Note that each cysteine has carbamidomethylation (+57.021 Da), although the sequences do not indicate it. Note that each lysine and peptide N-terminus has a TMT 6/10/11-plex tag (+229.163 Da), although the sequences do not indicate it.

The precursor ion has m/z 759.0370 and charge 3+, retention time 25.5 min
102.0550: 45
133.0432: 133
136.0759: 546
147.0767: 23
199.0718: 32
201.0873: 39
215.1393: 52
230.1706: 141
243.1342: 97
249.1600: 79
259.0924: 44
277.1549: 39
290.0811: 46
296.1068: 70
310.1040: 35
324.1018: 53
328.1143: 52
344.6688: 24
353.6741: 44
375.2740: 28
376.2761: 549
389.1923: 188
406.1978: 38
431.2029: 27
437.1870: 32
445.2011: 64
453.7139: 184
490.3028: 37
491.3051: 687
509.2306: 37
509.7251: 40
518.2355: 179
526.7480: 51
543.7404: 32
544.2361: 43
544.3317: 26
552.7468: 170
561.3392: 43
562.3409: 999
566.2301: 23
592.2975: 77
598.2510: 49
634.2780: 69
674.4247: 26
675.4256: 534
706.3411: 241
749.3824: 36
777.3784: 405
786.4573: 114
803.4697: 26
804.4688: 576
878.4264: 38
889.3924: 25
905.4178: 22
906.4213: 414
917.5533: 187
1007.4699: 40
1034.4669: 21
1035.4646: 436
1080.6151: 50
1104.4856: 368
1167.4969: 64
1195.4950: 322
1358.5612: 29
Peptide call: TCTNAEECYIELADK
Estimated confidence: almost certain, 99%
Mods: only the fixed ones; Molecular formula: C90[13C]8H157N21[15N]2O34S2; Monoisotopic mass: 2274.0914 Da; Bond coverage: 12 of 14; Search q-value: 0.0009; Observed mass: 2274.089 Da; Order not shown by the fragments: T1-T3
Interpreted peaks: 102.0550 E immonium, 133.0432 C(cam) immonium, 136.0759 Y immonium, 201.0873 internal-AE, 215.1393 internal-IE-CO, 230.1706 whole tag, 243.1342 internal-IE, 249.1600 internal-YI-CO, 259.0924 internal-EE, 277.1549 internal-YI, 290.0811 internal-EC, 296.1068 internal-CY-CO, 324.1018 internal-CY, 376.2761 y1, 406.1978 internal-YIE, 437.1870 internal-CYI, 491.3051 y2, 544.3317 y3-H2O, 562.3409 y3, 566.2301 internal-ECYI, 592.2975 b3, 675.4256 y4, 706.3411 b4, 749.3824 a5, 777.3784 b5, 786.4573 y5-H2O, 804.4688 y5, 878.4264 a6, 889.3924 b6-NH3, 906.4213 b6, 917.5533 y6, 1007.4699 a7, 1035.4646 b7, 1080.6151 y7, 1167.4969 a8, 1195.4950 b8, 1358.5612 b9

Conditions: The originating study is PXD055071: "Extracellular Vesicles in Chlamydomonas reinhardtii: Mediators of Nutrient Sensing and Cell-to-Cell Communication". Sample organism: Chlamydomonas reinhardtii. Recorded for this sample: material: extracellular vesicles from culture medium. Digestion: trypsin. Spectra from Orbitrap Fusion, fragmentation method HCD.